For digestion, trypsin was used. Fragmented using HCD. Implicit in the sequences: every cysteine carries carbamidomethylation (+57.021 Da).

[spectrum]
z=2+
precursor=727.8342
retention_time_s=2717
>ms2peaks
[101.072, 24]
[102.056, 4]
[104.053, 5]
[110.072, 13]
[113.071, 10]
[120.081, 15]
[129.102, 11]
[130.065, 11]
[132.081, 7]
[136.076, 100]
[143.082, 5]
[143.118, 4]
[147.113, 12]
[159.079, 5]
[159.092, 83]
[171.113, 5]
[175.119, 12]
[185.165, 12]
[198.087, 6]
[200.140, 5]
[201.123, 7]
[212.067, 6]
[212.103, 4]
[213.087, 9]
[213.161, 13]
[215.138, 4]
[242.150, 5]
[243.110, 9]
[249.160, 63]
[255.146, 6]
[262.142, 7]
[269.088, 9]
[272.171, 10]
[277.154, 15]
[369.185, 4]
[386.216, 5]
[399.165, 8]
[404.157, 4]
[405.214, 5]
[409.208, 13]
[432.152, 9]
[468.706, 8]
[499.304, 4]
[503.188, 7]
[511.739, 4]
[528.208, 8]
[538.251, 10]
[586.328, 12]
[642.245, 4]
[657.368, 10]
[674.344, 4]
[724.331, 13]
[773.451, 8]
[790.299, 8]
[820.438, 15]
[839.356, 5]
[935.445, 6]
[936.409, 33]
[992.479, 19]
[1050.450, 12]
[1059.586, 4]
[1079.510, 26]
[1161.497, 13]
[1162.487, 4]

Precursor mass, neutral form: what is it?
1453.654 Da, the result of (m/z minus 1.00728) times 2.

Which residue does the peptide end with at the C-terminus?
Lysine (K)

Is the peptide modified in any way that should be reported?
No, none to report.

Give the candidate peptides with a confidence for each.
  YIQNPDWEFDK [99%]

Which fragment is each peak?
immonium Q at 101.072; immonium E at 102.056; immonium F at 120.081; y(1)-H2O at 129.102; immonium Y at 136.076; y(1) at 147.113; immonium W at 159.092; internal NP at 212.103; internal PD at 213.087; internal IQ at 242.150; internal QN at 243.110; a(2) at 249.160; y(2) at 262.142; b(2) at 277.154; internal PDW at 399.165; b(3) at 405.214; y(3) at 409.208; y(7)++ at 468.706; internal PDWE at 528.208; y(4) at 538.251; y(5) at 724.331; internal PDWEFD at 790.299; y(6) at 839.356; y(7) at 936.409; y(8) at 1050.450